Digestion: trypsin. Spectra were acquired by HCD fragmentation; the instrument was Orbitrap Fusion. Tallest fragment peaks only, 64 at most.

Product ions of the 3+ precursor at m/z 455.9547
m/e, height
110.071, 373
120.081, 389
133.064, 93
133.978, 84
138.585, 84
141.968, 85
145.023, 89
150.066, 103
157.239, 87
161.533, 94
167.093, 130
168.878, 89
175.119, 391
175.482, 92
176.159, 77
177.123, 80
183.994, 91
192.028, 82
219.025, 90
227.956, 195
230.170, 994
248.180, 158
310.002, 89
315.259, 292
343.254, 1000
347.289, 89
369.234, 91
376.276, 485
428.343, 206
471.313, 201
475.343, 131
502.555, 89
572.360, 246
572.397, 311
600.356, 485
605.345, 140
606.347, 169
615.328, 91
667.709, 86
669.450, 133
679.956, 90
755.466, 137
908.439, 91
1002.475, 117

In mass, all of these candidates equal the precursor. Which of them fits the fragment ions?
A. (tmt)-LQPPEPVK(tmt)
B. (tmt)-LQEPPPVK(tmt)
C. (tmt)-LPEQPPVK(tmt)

Best fit: B

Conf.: confident, 99%
Matched peaks: {"y1": 376.276, "y2": 475.343, "y3": 572.397, "y4": 669.450, "b1": 343.254, "b2": 471.313, "b3": 600.356, "a1": 315.259, "a3": 572.360, "cleaved tag": 230.170}